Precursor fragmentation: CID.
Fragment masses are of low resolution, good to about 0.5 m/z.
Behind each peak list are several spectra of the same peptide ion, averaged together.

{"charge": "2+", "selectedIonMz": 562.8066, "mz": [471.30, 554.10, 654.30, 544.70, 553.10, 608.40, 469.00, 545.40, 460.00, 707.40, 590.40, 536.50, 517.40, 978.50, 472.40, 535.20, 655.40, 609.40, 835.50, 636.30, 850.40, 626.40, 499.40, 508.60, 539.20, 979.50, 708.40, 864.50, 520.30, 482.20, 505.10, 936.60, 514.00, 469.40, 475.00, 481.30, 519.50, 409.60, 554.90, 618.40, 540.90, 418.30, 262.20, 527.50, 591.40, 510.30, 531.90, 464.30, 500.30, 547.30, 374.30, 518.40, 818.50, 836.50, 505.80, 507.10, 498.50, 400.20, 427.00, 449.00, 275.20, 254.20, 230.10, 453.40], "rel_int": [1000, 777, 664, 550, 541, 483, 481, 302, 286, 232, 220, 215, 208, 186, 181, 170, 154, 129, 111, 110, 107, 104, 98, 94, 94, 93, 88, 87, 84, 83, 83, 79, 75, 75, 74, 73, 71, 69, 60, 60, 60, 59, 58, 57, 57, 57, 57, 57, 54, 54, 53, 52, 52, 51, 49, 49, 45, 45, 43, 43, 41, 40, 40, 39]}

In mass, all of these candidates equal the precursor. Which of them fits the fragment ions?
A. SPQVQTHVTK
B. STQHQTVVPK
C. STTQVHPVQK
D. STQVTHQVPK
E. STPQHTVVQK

C, which is STTQVHPVQK. Tally of matched b and y ions: 2 for A, 4 for B, 14 for C, 8 for D and 7 for E.

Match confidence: 99%
Interpreted peaks: 262.20 = a3 | 275.20 = y2 | 374.30 = y3 | 400.20 = b4-18 | 469.00 = y8(2+) | 471.30 = y4 | 472.40 = y4 iso1 | 517.40 = b5 | 518.40 = b5 iso1 | 554.10 = prec-18(2+) | 608.40 = y5 | 609.40 = y5 iso1 | 636.30 = b6-18 | 654.30 = b6 | 655.40 = b6 iso1 | 707.40 = y6 | 708.40 = y6 iso1 | 818.50 = y7-17 | 835.50 = y7 | 836.50 = y7 iso1 | 850.40 = b8 | 936.60 = y8 | 978.50 = b9 | 979.50 = b9 iso1